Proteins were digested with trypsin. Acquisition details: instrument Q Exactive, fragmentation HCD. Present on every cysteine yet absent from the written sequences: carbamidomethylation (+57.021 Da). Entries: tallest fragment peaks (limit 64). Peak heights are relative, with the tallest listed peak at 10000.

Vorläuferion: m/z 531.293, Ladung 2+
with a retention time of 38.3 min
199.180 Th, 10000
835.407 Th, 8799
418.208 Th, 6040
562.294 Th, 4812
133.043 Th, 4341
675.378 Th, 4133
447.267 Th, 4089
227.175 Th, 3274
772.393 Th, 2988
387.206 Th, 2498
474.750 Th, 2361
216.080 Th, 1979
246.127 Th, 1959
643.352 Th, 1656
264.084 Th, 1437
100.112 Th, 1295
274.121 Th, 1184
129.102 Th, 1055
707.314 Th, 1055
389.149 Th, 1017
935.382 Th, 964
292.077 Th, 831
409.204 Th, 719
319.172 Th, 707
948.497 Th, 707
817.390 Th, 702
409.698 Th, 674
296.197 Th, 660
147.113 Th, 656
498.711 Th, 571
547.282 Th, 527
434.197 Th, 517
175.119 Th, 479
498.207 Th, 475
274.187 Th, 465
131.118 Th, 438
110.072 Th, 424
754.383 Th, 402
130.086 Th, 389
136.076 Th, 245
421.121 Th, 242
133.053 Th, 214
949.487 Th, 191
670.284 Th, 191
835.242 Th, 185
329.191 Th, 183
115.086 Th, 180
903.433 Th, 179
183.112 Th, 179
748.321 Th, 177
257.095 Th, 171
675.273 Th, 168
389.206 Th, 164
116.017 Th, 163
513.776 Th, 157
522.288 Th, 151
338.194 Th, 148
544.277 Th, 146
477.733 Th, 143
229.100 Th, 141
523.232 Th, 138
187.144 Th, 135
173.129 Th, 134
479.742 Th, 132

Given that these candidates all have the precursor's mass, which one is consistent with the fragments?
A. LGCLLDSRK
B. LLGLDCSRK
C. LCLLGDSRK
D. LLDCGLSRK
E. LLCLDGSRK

E, sequence LLCLDGSRK. Matched b and y fragment ions: 3 for A, 6 for B, 8 for C, 6 for D and 11 for E.

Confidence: 0.99
Fragment matches: 147.11 (y1) | 447.27 (y4) | 562.29 (y5) | 675.38 (y6) | 338.19 (y6++) | 835.41 (y7) | 418.21 (y7++) | 948.50 (y8) | 474.75 (y8++) | 227.18 (b2) | 387.21 (b3) | 129.10 (y1-H2O) | 130.09 (y1-NH3) | 329.19 (y6-H2O++) | 817.39 (y7-H2O) | 409.20 (y7-H2O++) | 409.70 (y7-NH3++) | 199.18 (a2) | 522.29 (p-H2O++) | 246.13 (int. LC-CO) | 274.12 (int. LC) | 389.15 (int. CLD) | 133.04 (imm. C(cam))
Likely interfering peptide: CMEGGLSGPR, charge 2, m/z 532.23; its peaks: 175.12 (y1) | 292.08 (b2) | 421.12 (b3) | 643.35 (y7) | 772.39 (y8) | 903.43 (y9)